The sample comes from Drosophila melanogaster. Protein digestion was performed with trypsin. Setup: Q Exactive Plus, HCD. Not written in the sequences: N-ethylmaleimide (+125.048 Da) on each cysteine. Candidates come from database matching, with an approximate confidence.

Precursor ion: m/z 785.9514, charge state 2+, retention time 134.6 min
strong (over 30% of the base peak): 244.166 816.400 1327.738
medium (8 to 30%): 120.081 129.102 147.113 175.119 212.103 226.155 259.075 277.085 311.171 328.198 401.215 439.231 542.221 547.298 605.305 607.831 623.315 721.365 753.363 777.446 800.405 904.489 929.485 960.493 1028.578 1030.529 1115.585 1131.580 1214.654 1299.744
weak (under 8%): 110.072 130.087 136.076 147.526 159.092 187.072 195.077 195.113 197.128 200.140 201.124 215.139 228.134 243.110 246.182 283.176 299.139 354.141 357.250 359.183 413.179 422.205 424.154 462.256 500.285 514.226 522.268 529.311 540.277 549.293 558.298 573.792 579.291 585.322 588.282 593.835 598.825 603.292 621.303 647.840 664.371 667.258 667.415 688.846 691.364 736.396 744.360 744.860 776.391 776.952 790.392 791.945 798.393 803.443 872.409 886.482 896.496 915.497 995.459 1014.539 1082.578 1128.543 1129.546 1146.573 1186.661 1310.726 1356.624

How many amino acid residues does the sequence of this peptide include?
It contains 13 residues.

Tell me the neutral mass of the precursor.
The neutral mass is 1569.888 Da, from (m/z − 1.00728) × 2.

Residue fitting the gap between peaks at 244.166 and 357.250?
The observed gap, 113.084, agrees with the residue mass of leucine or isoleucine (L/I), 113.084.

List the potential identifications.
* QRYELLTPNVIPK [high, 98%]

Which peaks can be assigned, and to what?
  147.113 y1
  244.166 y2
  357.250 y3
  667.415 y6
  803.443 b6
  904.489 b7
  1115.585 b9
  558.298 b9(2+)
  1214.654 b10
  607.831 b10(2+)
  1327.738 b11
  664.371 b11(2+)
  129.102 y1-H2O
  130.087 y1-NH3
  226.155 y2-H2O
  886.482 b7-H2O
  549.293 b9-H2O(2+)
  598.825 b10-H2O(2+)
  1186.661 a10
  1299.744 a11
  776.952 precursor-H2O(2+)
  311.171 PNV internal
  136.076 immonium Y
  777.446 precursor-H2O(2+) M+1

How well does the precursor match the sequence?
The calculated value is m/z 785.9512, and the resulting error is +0.2 ppm.

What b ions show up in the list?
b6, b7, b9, b10 and b11.

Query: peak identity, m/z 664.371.
The m/z 664.371 peak is b11(2+), meaning the first 11 residues (QRYELLTPNVI), charge 2+.

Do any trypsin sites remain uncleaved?
Uncut after R2; total 1.